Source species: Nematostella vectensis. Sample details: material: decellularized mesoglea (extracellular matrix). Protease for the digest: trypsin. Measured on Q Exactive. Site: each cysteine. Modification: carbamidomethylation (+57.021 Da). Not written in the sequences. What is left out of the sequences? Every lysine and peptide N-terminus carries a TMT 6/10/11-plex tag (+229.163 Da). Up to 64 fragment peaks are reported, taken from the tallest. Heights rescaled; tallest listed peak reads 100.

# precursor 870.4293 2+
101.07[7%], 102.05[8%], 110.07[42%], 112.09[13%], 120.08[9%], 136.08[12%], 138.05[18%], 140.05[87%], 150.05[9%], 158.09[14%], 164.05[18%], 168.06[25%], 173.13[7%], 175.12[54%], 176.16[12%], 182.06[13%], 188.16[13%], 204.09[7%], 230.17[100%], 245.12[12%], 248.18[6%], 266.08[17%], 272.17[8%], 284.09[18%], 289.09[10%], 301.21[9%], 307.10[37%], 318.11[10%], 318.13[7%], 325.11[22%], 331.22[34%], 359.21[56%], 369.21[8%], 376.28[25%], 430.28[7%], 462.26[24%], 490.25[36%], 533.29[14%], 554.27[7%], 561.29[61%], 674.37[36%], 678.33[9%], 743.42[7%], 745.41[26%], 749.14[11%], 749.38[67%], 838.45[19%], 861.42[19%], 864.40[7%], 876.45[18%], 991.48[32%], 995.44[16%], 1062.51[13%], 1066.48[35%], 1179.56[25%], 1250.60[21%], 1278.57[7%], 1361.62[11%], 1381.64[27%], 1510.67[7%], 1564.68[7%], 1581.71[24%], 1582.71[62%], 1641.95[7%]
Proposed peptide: EMAIAMDASETVSR
Estimated confidence: 99%
Close rivals: nothing close
Modified residues: only the fixed ones
Elemental formula: C68[13C]4H123N18[15N]O26S2
Theoretical neutral mass: 1738.8433 Da
Explained intensity: 57%
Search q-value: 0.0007
Termini: one end was not made by the enzyme
Stretches of unproven order: S9-E10, T11-S13
Peaks accounted for: whole tag (230.17) | y7 (749.38) | b3 (561.29) | b1 (359.21) | y1 (175.12) | b2 (490.25) | b4 (674.37) | y10 (1066.48) | a1 (331.22) | b7 (991.48) | y13 (1381.64) | b5 (745.41) | y11 (1179.56) | y4 (462.26) | y12 (1250.60) | parent-H2O²⁺ (861.42) | b6 (876.45) | y9 (995.44) | y1-NH3 (158.09) | a3 (533.29) | R-NH3 immonium (112.09) | b8 (1062.51) | y2-NH3 (245.12) | b11-H2O (1361.62) | internal-AMD (318.11) | y6 (678.33) | E immonium (102.05) | y8 (864.40) | internal-SET (318.13)